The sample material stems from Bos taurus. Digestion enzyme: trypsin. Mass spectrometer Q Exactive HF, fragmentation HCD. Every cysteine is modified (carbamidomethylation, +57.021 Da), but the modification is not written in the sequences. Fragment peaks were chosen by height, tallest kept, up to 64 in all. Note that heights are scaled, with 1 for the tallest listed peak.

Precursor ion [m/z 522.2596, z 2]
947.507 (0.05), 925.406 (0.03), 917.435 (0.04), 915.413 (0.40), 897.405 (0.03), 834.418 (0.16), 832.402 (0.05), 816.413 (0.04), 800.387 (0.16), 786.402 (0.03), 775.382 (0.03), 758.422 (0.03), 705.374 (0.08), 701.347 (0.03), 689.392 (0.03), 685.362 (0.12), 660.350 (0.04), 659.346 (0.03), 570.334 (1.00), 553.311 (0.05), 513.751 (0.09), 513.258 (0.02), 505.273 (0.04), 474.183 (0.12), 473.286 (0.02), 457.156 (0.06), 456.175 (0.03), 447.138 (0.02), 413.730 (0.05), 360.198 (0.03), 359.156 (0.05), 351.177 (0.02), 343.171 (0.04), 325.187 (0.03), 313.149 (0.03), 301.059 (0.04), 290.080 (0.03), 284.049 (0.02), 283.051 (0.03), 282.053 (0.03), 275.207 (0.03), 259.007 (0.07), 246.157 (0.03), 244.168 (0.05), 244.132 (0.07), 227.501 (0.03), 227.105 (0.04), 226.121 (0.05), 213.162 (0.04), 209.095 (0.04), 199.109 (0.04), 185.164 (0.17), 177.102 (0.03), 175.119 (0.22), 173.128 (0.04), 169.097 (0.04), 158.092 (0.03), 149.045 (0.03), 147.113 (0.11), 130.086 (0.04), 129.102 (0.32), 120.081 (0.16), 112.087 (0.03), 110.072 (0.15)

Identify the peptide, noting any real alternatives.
{"KDDDPLNAR": "99%"}

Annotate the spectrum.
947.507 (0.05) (?), 925.406 (0.03) (?), 917.435 (0.04) (?), 915.413 (0.40) (y8), 897.405 (0.03) (y8-H2O), 834.418 (0.16) (?), 832.402 (0.05) (?), 816.413 (0.04) (?), 800.387 (0.16) (y7), 786.402 (0.03) (?), 775.382 (0.03) (?), 758.422 (0.03) (?), 705.374 (0.08) (?), 701.347 (0.03) (?), 689.392 (0.03) (?), 685.362 (0.12) (y6), 660.350 (0.04) (?), 659.346 (0.03) (?), 570.334 (1.00) (y5), 553.311 (0.05) (y5-NH3), 513.751 (0.09) (precursor-NH3 2+), 513.258 (0.02) (precursor-H2O 2+), 505.273 (0.04) (?), 474.183 (0.12) (b4), 473.286 (0.02) (y4), 457.156 (0.06) (b4-NH3), 456.175 (0.03) (b4-H2O), 447.138 (0.02) (?), 413.730 (0.05) (?), 360.198 (0.03) (y3), 359.156 (0.05) (b3), 351.177 (0.02) (?), 343.171 (0.04) (y3-NH3), 325.187 (0.03) (internal PLN), 313.149 (0.03) (?), 301.059 (0.04) (?), 290.080 (0.03) (?), 284.049 (0.02) (?), 283.051 (0.03) (?), 282.053 (0.03) (?), 275.207 (0.03) (?), 259.007 (0.07) (?), 246.157 (0.03) (y2), 244.168 (0.05) (?), 244.132 (0.07) (b2), 227.501 (0.03) (?), 227.105 (0.04) (b2-NH3), 226.121 (0.05) (b2-H2O), 213.162 (0.04) (?), 209.095 (0.04) (?), 199.109 (0.04) (?), 185.164 (0.17) (?), 177.102 (0.03) (?), 175.119 (0.22) (y1), 173.128 (0.04) (?), 169.097 (0.04) (?), 158.092 (0.03) (y1-NH3), 149.045 (0.03) (?), 147.113 (0.11) (?), 130.086 (0.04) (?), 129.102 (0.32) (?), 120.081 (0.16) (?), 112.087 (0.03) (immonium R-NH3), 110.072 (0.15) (?)

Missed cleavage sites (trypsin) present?
1, after K1.

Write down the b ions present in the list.
b2, b3 and b4.

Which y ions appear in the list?
y1, y2, y3, y4, y5, y6, y7 and y8.